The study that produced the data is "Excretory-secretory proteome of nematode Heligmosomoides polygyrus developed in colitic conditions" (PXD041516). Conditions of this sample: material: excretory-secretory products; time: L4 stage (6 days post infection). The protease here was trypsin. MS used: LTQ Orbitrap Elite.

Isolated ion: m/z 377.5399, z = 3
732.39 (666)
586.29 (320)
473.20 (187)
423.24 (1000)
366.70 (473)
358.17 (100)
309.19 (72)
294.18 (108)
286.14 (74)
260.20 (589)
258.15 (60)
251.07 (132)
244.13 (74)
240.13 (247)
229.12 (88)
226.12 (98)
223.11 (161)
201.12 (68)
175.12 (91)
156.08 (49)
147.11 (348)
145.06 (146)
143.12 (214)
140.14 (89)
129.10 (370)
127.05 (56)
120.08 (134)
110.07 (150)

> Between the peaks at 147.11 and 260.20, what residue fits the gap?
The spacing comes out at 113.09. That corresponds to leucine or isoleucine (L/I), residue mass 113.08.

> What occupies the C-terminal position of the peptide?
The residue is lysine (K).

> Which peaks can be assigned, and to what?
- 147.11: y1 +K
- 260.20: y2 +L
- 309.19: y5(2+) +KND
- 732.39: y6 +D
- 366.70: y6(2+)
- 423.24: y7(2+) +I
- 286.14: b3 +DGI
- 129.10: y1-H2O
- 145.06: a2
- 258.15: a3
- 201.12: ID-CO internal
- 229.12: ID internal
- 244.13: DK internal
- 358.17: DKN internal
- 473.20: DKND internal

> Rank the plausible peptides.
DGIIDKNDLK
Estimated confidence: 0.99